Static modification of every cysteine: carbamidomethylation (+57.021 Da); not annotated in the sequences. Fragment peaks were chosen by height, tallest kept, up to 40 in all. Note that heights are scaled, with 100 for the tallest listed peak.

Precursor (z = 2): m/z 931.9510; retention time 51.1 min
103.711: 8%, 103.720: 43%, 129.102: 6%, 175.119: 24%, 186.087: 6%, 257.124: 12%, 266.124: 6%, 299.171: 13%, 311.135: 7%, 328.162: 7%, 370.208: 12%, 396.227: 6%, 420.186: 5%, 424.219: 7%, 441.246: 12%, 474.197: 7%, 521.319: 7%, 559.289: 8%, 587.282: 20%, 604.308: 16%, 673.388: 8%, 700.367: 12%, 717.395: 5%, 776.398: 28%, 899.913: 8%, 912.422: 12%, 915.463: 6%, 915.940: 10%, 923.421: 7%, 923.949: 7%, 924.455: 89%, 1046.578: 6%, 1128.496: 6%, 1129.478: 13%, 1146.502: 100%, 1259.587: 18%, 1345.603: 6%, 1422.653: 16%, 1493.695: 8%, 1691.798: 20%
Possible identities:
- LANAAYIPQNDNTNKTD | highly likely
Modified residues: none; Error: +3.7 ppm; Intensity explained: 47%; Bonds covered: 5 of 16; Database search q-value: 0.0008
Ions assigned: internal-AN = 186.09 | internal-ANA = 257.12 | b3 = 299.17 | internal-ANAA = 328.16 | b4 = 370.21 | internal-NAAY = 420.19 | b5-NH3 = 424.22 | b5 = 441.25 | b6-NH3 = 587.28 | b6 = 604.31 | b7-NH3 = 700.37 | b7 = 717.40 | y10-H2O = 1128.50 | y10-NH3 = 1129.48 | y10 = 1146.50 | y11 = 1259.59 | y12 = 1422.65 | y13 = 1493.70

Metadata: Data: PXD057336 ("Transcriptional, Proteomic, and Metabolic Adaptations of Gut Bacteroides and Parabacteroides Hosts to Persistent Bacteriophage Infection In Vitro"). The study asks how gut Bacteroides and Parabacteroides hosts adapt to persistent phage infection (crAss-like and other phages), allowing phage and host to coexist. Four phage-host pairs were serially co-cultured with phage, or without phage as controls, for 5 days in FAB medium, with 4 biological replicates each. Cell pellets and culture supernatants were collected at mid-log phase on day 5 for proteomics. Proteolysis was carried out with trypsin. Acquisition: HCD on Orbitrap Exploris 480.